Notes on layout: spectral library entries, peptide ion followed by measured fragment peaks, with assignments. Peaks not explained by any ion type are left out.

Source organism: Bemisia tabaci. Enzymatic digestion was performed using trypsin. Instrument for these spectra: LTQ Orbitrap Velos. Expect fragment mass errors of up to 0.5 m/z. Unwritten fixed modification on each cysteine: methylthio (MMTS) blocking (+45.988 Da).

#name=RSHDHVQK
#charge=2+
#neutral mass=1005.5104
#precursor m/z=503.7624
257.12: 0.04 y(2)-18
430.96: 0.49 b(7)^2+
494.95: 1.00 p-18^2+
511.21: 0.24 y(4)
512.25: 0.04 y(4) M+1
626.27: 0.03 y(5)
633.23: 0.13 b(5)
634.22: 0.03 b(5) M+1
704.28: 0.04 a(6)
714.36: 0.04 b(6)-18
732.28: 0.29 b(6)
733.27: 0.07 b(6) M+1
860.34: 0.10 b(7)
861.31: 0.05 b(7) M+1
Match confidence: secure

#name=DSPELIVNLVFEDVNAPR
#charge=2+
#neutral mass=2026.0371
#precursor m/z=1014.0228
542.28: 0.19 b(5)
556.33: 0.13 y(5)
637.36: 0.12 y(11)^2+ or b(6)-18
655.30: 0.14 b(6)
671.32: 0.47 y(6)
754.40: 0.14 b(7)
800.38: 0.44 y(7)
801.38: 0.11 y(7) M+1
868.36: 0.12 b(8)
912.81: 0.14 y(16)^2+
947.39: 1.00 y(8)
948.37: 0.40 y(8) M+1
963.40: 0.14 b(9)-18
964.46: 0.14 b(9)-17
965.38: 0.11 b(9)-17 M+1
981.38: 0.51 b(9)
982.46: 0.20 b(9) M+1
1046.39: 0.56 y(9)
1047.47: 0.23 y(9) M+1
1062.27: 0.16 b(10)-18
1063.41: 0.25 b(10)-17
1064.47: 0.09 b(10)-17 M+1
1080.33: 0.54 b(10)
1081.44: 0.33 b(10) M+1
1159.53: 0.21 y(10)
1160.51: 0.13 y(10) M+1
1227.48: 0.25 b(11)
1228.64: 0.19 b(11) M+1
1273.46: 0.38 y(11)
1274.47: 0.25 y(11) M+1
1356.49: 0.29 b(12)
1357.49: 0.12 b(12) M+1
1372.53: 0.43 y(12)
1373.55: 0.27 y(12) M+1
1471.53: 0.10 b(13)
1570.60: 0.23 b(14)
1571.60: 0.14 b(14) M+1
1684.57: 0.27 b(15)
1685.64: 0.24 b(15) M+1
1755.64: 0.64 b(16)
1756.65: 0.58 b(16) M+1
Match confidence: secure